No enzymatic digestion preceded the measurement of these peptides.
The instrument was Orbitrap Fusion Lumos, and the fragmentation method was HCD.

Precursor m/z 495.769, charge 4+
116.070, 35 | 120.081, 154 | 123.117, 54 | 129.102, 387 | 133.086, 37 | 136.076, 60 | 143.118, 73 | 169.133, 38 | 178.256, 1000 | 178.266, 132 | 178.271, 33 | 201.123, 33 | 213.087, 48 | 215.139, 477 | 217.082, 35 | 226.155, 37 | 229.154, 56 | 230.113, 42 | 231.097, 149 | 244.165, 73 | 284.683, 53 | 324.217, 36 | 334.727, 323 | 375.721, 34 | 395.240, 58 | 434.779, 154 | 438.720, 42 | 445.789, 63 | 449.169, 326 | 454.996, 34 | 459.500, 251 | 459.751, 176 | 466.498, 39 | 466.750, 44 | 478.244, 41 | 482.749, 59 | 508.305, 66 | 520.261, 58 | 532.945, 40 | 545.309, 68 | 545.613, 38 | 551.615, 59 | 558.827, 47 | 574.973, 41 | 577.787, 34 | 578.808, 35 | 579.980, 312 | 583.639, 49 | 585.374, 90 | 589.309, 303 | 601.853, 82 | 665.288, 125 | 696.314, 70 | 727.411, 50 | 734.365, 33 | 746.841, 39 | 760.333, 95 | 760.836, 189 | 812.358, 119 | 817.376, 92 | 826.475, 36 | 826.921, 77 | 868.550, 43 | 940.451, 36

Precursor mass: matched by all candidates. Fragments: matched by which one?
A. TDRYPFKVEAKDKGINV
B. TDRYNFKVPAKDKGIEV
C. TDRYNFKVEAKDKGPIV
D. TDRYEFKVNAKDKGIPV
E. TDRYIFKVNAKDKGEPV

Answer: D

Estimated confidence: very high
Fragment matches:
- y2, 215.139
- b15+++, 589.309
- F immonium, 120.081
- b5, 665.288
- b6, 812.358
- b14++, 826.921
- Y immonium, 136.076
- b14+++, 551.615
- b8++, 520.261
- b7, 940.451
- b2, 217.082
- b12++, 734.365